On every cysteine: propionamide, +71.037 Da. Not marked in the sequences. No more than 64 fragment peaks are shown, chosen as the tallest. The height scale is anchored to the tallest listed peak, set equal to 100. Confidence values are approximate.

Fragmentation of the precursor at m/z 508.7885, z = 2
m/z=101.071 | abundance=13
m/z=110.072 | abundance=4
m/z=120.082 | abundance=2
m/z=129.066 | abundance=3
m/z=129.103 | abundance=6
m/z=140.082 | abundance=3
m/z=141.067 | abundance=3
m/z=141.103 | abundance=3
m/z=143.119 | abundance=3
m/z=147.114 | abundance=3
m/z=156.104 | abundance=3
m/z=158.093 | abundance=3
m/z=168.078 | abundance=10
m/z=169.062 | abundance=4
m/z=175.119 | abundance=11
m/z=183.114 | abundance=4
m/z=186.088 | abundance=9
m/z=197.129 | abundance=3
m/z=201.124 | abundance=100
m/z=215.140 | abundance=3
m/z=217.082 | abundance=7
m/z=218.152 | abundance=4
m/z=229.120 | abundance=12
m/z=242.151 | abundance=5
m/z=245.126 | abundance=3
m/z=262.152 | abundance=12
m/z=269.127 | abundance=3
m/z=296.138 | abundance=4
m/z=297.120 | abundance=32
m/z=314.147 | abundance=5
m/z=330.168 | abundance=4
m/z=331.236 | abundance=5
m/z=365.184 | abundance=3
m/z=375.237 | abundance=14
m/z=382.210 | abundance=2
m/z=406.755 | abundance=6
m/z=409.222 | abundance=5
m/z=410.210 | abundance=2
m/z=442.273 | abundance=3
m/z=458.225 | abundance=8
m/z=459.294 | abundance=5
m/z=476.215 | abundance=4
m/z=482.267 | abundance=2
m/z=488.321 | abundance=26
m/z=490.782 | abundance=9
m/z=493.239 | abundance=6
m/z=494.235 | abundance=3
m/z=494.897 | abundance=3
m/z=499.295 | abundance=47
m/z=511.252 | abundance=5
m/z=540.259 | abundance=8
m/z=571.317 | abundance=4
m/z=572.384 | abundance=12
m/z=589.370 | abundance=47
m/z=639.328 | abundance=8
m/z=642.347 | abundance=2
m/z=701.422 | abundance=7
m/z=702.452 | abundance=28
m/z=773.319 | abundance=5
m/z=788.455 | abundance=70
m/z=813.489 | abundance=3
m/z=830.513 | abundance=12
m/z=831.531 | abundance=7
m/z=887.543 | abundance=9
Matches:
* DISEIQLAK (confident)
Mods: none; Monoisotopic mass: 1015.5550 Da; Error: +7.3 ppm; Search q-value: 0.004; Source protein: Uncharacterized 2Fe-2 and 4Fe-4S clusters-containing protein, contains DUF4445 domain (SAMN02745219_03404, A0A1M6MDG4); Precursor neutral mass: 1015.562 Da
Explained peaks: 101.07 is imm. Q, 129.10 is y1-18, 147.11 is y1, 201.12 is a2, 218.15 is y2, 229.12 is b2, 330.17 is internal-ISE, 331.24 is y3, 442.27 is y4-17, 458.23 is internal-SEIQ, 459.29 is y4, 572.38 is y5, 701.42 is y6, 788.46 is y7

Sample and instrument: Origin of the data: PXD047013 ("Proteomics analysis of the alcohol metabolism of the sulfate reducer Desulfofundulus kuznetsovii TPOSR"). The sample analysed here came from Desulfofundulus sp. TPOSR. Sample details: strain: TPOSR (DSM 110707); genome: GCF_011393055.1; material: cells; treatment: lactate (20 mM) as electron donor; time: mid-exponential phase. Protease used: trypsin. Fragmentation was carried out by HCD, with Orbitrap Exploris 480 as the instrument.